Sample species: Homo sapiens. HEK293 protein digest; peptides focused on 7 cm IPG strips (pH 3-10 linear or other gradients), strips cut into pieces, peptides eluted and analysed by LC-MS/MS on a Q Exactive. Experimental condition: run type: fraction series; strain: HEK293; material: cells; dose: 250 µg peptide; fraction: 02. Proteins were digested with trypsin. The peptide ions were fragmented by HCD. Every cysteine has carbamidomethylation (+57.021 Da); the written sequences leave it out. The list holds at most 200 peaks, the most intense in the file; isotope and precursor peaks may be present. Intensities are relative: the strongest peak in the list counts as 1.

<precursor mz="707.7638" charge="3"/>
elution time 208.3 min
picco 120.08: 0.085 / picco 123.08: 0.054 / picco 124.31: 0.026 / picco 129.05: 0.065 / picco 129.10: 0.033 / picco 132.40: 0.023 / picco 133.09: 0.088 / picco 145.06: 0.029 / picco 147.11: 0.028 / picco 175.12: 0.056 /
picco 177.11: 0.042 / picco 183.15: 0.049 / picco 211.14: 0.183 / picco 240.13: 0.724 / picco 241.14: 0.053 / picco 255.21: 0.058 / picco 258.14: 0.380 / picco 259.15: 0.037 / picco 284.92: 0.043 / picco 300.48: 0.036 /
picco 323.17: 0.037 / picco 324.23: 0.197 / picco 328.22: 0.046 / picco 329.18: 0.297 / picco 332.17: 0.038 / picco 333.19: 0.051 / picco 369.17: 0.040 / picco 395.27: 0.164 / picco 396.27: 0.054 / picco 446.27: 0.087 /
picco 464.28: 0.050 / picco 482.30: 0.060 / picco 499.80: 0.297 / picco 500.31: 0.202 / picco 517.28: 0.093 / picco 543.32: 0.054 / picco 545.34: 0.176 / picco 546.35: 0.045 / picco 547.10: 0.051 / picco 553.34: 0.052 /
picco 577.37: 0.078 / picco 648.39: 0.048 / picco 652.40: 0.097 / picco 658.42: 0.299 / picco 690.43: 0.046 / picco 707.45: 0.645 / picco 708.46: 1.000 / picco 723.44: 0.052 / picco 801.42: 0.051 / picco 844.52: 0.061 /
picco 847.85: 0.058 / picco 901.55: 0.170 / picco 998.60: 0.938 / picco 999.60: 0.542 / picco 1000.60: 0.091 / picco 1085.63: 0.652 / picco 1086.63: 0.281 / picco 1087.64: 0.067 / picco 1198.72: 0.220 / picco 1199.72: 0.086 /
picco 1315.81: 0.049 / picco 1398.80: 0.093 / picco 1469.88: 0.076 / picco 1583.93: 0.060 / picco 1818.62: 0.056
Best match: [+43.0058]-TLAPLLASLLSPGSVLVLSAR - 99%
Intensity explained: 68%
From protein: Sepiapterin reductase (SPR, P35270)
Neutral mass: 2120.270 Da
Order not shown by the fragments: P4-L6, S8-L9, S14-V15, S19-A20
Fragment ions:
| m/z | ion |
|---|---|
| 145.06 | b1 |
| 175.12 | y1 |
| 183.15 | int PL-CO |
| 211.14 | int PL |
| 240.13 | b2-H2O |
| 241.14 | b2-H2O iso1 |
| 258.14 | b2 |
| 259.15 | b2 iso1 |
| 324.23 | int PLL |
| 329.18 | b3 |
| 333.19 | y3 |
| 395.27 | int LAPL |
| 396.27 | int LAPL iso1 |
| 446.27 | y4 |
| 482.30 | int PLLAS |
| 499.80 | y10++ |
| 500.31 | y10++ iso1 |
| 543.32 | y11++ |
| 545.34 | y5 |
| 553.34 | int PGSVLV |
| 652.40 | b6 |
| 658.42 | y6 |
| 723.44 | b7 |
| 844.52 | y8 |
| 901.55 | y9 |
| 998.60 | y10 |
| 999.60 | y10 iso1 |
| 1000.60 | y10 iso2 |
| 1085.63 | y11 |
| 1086.63 | y11 iso1 |
| 1198.72 | y12 |
| 1199.72 | y12 iso1 |
| 1469.88 | y15 |